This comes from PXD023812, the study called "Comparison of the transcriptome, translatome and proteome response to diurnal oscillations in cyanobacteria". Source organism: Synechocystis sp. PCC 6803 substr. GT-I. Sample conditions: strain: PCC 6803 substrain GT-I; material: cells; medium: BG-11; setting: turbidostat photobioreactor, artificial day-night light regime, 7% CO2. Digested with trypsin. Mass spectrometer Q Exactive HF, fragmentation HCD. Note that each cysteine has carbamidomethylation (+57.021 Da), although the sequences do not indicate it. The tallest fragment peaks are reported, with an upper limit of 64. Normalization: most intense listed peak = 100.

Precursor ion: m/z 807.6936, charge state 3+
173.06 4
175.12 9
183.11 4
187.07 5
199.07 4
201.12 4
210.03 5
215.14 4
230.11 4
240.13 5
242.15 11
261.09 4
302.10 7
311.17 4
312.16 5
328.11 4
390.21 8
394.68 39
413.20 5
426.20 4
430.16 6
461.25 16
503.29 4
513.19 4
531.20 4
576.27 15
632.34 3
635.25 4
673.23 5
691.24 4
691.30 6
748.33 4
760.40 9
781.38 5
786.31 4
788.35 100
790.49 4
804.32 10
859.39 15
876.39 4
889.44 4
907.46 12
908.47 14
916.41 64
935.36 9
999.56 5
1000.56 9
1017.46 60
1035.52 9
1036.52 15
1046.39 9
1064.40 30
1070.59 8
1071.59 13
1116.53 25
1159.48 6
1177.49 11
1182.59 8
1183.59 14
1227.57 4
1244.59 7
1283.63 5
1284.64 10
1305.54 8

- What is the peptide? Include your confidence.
  DGEGATCLMEIQVTGAPDDQSAR (0.99)

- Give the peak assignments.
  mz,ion
788.35,y7
916.41,y9
1017.46,y10
394.68,y7++
1064.40,b10
1116.53,y11
461.25,y4
859.39,y8
576.27,y5
1177.49,b11
242.15,int(IQ)
804.32,b8
1046.39,b10-H2O
175.12,y1
935.36,b9
1305.54,b12
1244.59,y12
302.10,b3
430.16,b5
691.30,y6
1159.48,b11-H2O
673.23,b7-H2O
187.07,int(GE)
513.19,b6-H2O
173.06,b2
201.12,int(VT)
230.11,int(GAT)
786.31,b8-H2O
1227.57,y12-NH3
328.11,int(PDD)
531.20,b6
691.24,b7
261.09,int(ME)
183.11,int(VT-H2O)

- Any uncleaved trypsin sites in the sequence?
  There are none.

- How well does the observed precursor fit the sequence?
  Expected m/z 807.6934; deviation +0.2 ppm.

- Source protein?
  Arginine biosynthesis bifunctional protein ArgJ (argJ, P74122), residues 275 to 297.